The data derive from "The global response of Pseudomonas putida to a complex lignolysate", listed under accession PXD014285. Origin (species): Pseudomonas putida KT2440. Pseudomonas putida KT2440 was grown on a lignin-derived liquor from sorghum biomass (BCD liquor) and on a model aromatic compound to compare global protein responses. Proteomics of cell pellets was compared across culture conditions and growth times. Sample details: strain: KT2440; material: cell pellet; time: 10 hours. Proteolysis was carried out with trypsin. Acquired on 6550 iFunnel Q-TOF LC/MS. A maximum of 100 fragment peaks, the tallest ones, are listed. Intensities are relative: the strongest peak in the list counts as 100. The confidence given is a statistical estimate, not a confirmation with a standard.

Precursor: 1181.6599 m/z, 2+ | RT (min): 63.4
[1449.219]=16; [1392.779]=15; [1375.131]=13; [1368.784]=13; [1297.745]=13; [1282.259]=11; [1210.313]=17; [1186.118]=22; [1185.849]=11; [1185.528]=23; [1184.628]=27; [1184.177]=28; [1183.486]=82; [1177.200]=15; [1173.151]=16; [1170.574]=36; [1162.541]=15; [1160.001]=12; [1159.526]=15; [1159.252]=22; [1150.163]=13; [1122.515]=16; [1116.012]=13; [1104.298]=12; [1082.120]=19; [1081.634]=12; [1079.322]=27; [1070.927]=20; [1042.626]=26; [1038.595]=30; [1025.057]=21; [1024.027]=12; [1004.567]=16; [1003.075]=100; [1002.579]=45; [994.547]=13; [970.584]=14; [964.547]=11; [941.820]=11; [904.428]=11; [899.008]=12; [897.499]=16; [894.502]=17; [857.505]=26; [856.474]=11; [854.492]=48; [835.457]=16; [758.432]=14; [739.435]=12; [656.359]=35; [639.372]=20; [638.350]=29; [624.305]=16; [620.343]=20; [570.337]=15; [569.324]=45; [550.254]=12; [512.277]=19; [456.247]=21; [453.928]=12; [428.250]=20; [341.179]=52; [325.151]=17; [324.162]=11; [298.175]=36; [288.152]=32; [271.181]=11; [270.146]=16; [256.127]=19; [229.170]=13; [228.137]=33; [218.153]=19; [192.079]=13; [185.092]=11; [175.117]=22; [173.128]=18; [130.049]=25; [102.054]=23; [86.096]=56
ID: SISAPLSPLQAQQAIVQELAVAK
How sure: high
Formula: C105H180N28O33
Error: -9.1 ppm
Cleavages seen: 12 of 22
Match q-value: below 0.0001
Organism: Pseudomonas putida
Peaks accounted for:
86.10  immonium L/I
102.05  immonium E
173.13  a2+
218.15  y2+
256.13  int SAP
270.15  b3-H2O+
288.15  b3+
298.18  int PLS
341.18  b4-H2O+
428.25  a5+
456.25  b5+
569.32  b6+
638.35  b7-H2O+
656.36  b7+
758.43  y7+
857.51  y8+
897.50  y17++
970.58  y9+
994.55  b10+
1002.58  y19++
1003.08  y19++ M+1
1081.63  y21++
1173.15  precursor-NH3++
1297.75  y12+
1368.78  y13+